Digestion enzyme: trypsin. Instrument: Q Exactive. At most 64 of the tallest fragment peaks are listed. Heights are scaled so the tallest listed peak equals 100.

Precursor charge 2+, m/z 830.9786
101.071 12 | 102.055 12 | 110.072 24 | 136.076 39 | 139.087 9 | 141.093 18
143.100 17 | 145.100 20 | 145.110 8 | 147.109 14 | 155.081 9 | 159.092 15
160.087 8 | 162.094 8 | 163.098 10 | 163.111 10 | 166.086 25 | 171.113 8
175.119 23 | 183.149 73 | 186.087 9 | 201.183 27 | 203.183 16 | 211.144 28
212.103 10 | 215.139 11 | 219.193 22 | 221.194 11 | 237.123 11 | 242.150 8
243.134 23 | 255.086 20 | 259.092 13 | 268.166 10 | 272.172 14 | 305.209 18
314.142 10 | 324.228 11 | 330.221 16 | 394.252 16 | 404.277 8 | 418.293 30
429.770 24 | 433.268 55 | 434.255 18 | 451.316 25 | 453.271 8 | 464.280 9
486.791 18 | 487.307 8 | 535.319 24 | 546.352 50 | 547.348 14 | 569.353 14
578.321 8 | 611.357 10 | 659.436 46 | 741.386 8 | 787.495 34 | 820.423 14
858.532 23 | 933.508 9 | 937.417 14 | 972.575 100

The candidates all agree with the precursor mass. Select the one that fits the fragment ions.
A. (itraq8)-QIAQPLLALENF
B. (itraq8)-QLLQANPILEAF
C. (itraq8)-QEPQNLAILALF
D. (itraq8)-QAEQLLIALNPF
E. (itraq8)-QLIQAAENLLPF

B, that is, (itraq8)-QLLQANPILEAF.

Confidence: strong
Other candidates: (itraq8)-QIIQANPLLEAF (very weak)
Peak annotations (top candidate): 972.575 b6 | 433.268 b1 | 546.352 b2 | 659.436 b3 | 787.495 b4 | 166.086 y1 | 858.532 b5 | 305.209 whole tag | 102.055 imm(E) | 101.071 imm(Q) | 237.123 y2 | 324.228 internal PIL | 453.271 internal PILE